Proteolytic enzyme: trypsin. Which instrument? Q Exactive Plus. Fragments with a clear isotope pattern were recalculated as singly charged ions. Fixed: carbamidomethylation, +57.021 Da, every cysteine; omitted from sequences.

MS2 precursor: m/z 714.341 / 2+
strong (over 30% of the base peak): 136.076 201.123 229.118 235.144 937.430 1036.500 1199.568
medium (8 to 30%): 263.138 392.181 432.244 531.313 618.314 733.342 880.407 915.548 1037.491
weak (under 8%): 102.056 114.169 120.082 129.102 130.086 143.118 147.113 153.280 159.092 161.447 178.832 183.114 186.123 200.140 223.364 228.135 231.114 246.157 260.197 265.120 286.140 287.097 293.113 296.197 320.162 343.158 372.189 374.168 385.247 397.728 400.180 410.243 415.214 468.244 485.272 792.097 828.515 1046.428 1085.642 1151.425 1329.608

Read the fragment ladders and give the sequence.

The 2+ precursor ion, m/z 714.341, has neutral mass 1426.667 Da.

y series, reading in from the C-terminus, initial value water plus a proton (19.018):
y2 246.157: +227.139 = a gap that may be A + R, or L/I + N, or Q + V (this step gives no order)
y4 618.314: +372.157 = a gap consistent with W + W
y5 733.342: +115.028 = D
y6 880.407: +147.065 = F
y7 937.430: +57.023 = G
y8 1036.500: +99.070 = V
y9 1199.568: +163.068 = Y
Gap from the last y ion to MH+: 228.11 = a gap that may be D + L/I, or E + V, or M + P (this step gives no order)

b series read N-terminus first; origin at a proton (1.007):
b2 229.118: +228.111 = a gap that may be D + L/I, or E + V, or M + P (this step gives no order)
b3 392.181: +163.063 = Y

These singly charged ions give only part of the sequence: <228.111>YVGFD<372.157><227.139>.

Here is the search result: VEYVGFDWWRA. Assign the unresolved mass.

The gap of 228.111 is VE, calculated 228.111.
The gap of 372.157 is WW, calculated 372.159.
The gap of 227.139 is RA, calculated 227.138.
The peptide's calculated mass is 1426.667 Da.

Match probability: 0.99
Ion assignments:
937.43,y7
229.12,b2
136.08,imm Y
201.12,a2
235.14,int. YV-CO
1199.57,y9
1036.50,y8
618.31,y4
392.18,b3
733.34,y5
880.41,y6
263.14,int. YV
102.06,imm E
246.16,y2
374.17,b3-H2O
293.11,int. EY
159.09,imm W
265.12,int. EY-CO
120.08,imm F
320.16,int. YVG
415.21,y3-NH3